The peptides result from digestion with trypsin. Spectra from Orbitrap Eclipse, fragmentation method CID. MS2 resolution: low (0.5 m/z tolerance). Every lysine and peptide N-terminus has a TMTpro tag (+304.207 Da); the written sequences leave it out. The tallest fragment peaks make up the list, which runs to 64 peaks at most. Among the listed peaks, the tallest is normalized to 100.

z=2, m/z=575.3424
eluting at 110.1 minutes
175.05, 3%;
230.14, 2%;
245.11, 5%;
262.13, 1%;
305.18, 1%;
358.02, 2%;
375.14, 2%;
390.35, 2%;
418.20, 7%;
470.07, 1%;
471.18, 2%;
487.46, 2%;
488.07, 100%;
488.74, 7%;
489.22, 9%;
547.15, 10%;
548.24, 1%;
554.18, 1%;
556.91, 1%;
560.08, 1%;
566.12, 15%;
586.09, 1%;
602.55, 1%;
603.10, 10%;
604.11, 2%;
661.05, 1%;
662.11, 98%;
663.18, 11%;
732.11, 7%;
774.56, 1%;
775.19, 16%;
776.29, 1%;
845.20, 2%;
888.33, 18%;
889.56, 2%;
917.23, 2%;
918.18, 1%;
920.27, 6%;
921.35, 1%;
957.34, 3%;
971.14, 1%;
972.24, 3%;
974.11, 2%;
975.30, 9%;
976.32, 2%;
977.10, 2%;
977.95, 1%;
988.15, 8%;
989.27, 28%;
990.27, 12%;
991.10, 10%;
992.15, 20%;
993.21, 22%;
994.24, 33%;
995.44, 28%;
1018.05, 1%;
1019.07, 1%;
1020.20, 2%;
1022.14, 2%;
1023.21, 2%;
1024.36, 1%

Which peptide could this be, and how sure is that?
LEDIISR
How sure: firm, 99%
Lower-ranked matches: none

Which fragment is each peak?
488.07 y4
662.11 b3
888.33 b5
775.19 b4
566.12 precursor-H2O++
663.18 b3 isotope
547.15 b2
603.10 y5
975.30 b6
418.20 b1
732.11 y6
175.05 y1
957.34 b6-H2O
375.14 y3
976.32 b6 isotope
604.11 y5 isotope
548.24 b2 isotope
776.29 b4 isotope